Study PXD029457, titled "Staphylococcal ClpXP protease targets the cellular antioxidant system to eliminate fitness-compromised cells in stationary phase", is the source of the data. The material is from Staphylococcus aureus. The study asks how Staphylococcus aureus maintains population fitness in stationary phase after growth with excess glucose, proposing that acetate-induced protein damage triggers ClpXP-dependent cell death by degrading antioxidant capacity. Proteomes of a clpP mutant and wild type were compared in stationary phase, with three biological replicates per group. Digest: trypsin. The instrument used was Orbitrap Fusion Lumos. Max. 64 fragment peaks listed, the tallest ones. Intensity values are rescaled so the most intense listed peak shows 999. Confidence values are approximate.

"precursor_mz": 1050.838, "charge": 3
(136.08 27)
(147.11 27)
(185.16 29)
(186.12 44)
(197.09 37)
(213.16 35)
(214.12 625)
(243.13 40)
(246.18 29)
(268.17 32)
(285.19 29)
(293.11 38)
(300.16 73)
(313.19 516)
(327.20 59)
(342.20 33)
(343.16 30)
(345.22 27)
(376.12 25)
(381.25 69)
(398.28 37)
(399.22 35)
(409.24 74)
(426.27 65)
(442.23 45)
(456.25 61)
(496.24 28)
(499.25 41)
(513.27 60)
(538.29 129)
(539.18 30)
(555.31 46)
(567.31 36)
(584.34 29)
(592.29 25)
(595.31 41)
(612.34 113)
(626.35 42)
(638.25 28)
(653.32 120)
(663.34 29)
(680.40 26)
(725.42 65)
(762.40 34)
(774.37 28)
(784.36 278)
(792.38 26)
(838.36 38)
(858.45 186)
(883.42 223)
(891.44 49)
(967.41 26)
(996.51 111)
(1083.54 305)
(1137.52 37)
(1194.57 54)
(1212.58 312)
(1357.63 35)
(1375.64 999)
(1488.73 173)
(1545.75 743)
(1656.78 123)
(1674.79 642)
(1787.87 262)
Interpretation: no peptide assigned